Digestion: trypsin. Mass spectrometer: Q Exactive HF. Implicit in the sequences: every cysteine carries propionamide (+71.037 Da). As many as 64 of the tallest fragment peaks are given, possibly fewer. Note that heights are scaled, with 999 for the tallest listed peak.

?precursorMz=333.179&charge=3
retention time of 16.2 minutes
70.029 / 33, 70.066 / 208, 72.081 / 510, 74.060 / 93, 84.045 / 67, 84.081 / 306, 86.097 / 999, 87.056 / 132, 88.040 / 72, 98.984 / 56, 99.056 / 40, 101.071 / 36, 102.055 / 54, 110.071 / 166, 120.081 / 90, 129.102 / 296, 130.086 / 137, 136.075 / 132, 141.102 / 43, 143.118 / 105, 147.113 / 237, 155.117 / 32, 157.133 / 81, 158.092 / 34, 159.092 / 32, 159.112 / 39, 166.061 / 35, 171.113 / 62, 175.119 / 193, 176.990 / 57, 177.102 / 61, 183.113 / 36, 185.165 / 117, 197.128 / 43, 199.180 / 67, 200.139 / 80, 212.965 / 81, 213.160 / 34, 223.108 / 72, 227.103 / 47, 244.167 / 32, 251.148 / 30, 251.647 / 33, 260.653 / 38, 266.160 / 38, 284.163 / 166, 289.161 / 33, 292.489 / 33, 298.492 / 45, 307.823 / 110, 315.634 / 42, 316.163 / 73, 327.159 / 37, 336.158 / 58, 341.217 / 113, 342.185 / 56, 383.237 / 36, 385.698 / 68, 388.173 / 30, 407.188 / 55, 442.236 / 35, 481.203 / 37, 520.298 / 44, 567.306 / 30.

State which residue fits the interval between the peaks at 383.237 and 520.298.
Here the gap is 137.061, a match for histidine (H) with its residue mass of 137.059.

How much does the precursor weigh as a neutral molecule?
The calculation (m/z − 1.00728) × 3 returns 996.515 Da.

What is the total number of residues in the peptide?
Length: 8 residues.

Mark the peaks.
72.081  imm V
74.060  y1 2+
84.081  imm K-NH3
86.097  imm L/I
87.056  a1
110.071  imm H
129.102  y1-H2O
130.086  y1-NH3
136.075  imm Y
147.113  y1
200.139  a2
260.653  y4 2+
266.160  y2-H2O
342.185  y5 2+
383.237  y3
385.698  y6 2+
442.236  y7 2+
520.298  y4

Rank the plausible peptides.
  NLSYHVHK (prob. 99%)

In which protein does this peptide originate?
ARVCF delta catenin family member (ARVCF, A0A3Q1LPQ8), residues 587 to 594.

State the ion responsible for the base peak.
The signal at m/z 86.097 corresponds to imm L/I, namely the immonium ion of leucine or isoleucine.